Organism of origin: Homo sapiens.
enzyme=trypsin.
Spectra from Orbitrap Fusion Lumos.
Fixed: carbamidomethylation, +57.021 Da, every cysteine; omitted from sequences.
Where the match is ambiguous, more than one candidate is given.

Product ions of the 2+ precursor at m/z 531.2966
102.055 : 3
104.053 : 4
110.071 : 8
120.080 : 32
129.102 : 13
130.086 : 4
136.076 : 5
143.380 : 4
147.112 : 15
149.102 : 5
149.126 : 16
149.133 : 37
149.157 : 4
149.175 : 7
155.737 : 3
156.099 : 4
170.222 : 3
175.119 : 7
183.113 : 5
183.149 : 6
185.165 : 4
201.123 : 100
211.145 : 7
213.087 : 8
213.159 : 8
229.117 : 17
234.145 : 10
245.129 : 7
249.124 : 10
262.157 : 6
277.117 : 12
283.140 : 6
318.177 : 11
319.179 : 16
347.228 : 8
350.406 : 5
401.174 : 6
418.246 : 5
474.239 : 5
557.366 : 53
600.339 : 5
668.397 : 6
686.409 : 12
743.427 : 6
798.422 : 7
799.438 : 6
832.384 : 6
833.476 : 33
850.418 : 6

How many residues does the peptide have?
The peptide is 9 residues long.

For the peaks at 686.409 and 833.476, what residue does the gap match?
Difference 147.067, in line with phenylalanine (F) (residue mass 147.068).

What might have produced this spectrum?
DLFEPILSK (very high)

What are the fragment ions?
201.123: a2
557.366: y5
833.476: y7
120.080: immonium F
229.117: b2
147.112: y1
129.102: y1-H2O
686.409: y6
277.117: internal FE
249.124: internal FE-CO
234.145: y2
347.228: y3
211.145: internal PI
183.149: internal PI-CO
668.397: y6-H2O
130.086: y1-NH3
102.055: immonium E